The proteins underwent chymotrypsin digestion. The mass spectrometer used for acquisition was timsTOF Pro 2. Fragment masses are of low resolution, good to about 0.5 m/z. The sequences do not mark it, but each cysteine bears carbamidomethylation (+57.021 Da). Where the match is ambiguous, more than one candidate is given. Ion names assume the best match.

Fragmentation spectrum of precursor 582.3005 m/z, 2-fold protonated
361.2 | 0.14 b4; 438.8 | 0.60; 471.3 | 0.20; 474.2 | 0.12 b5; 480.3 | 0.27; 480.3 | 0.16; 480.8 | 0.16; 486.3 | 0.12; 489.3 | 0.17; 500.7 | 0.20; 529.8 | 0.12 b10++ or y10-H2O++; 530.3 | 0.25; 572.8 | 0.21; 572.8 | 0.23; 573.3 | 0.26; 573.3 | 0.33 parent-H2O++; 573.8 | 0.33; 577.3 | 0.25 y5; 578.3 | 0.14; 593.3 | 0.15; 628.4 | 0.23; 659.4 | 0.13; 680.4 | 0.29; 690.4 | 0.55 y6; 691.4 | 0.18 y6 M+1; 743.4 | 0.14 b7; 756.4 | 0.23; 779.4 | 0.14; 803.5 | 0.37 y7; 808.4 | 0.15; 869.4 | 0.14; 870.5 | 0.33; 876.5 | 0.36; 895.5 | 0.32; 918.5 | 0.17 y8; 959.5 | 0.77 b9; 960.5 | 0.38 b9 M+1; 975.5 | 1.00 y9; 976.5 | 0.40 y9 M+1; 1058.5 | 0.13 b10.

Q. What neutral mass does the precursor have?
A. The neutral mass is 1162.586 Da, from (m/z − 1.00728) × 2.

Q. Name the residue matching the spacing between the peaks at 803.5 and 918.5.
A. The spacing of 115.0 matches aspartate (D), whose residue mass is 115.0.

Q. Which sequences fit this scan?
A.
  STGDLLRSEVS [99%]

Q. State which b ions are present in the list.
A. b4, b5, b7, b9 and b10.

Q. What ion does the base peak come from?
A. m/z 975.5 is labelled y9, which refers to the last 9 residues (GDLLRSEVS), charge 1+.

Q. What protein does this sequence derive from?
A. Adenylate kinase isoenzyme 1 (AK1, P00568), residues 38 to 48.

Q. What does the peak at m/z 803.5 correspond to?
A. You are looking at y7 at m/z 803.5, which corresponds to the last 7 residues (LLRSEVS), charge 1+.